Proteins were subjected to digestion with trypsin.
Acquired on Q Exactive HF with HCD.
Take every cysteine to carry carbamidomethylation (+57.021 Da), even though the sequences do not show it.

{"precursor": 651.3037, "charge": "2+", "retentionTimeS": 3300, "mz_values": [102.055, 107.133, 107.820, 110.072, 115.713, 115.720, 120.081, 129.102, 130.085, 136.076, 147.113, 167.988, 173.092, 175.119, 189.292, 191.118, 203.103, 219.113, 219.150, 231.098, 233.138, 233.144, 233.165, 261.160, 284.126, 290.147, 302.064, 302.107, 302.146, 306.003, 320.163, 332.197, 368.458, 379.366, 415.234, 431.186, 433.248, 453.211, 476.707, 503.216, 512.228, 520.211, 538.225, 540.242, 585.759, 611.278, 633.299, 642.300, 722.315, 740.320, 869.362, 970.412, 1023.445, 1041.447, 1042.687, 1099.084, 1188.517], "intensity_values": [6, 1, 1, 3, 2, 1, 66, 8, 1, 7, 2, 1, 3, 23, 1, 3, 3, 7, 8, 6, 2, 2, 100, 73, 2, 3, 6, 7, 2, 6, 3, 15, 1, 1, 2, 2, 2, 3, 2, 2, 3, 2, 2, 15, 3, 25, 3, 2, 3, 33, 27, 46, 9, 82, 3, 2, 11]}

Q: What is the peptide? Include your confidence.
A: LFATEEASYDR 99%

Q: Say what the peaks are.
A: 175.119 [y1] | 290.147 [y2] | 453.211 [y3] | 540.242 [y4] | 611.278 [y5] | 740.320 [y6] | 869.362 [y7] | 970.412 [y8] | 1041.447 [y9] | 1188.517 [y10] | 261.160 [b2] | 332.197 [b3] | 433.248 [b4] | 722.315 [y6-H2O] | 476.707 [y8-H2O++] | 1023.445 [y9-H2O] | 512.228 [y9-H2O++] | 585.759 [y10-H2O++] | 415.234 [b4-H2O] | 233.165 [a2] | 642.300 [prec-H2O++] | 173.092 [internal AT] | 191.118 [internal FA-CO] | 203.103 [internal TE-CO] | 219.113 [internal FA] | 231.098 [internal TE] | 320.163 [internal FAT] | 102.055 [imm E] | 120.081 [imm F] | 136.076 [imm Y]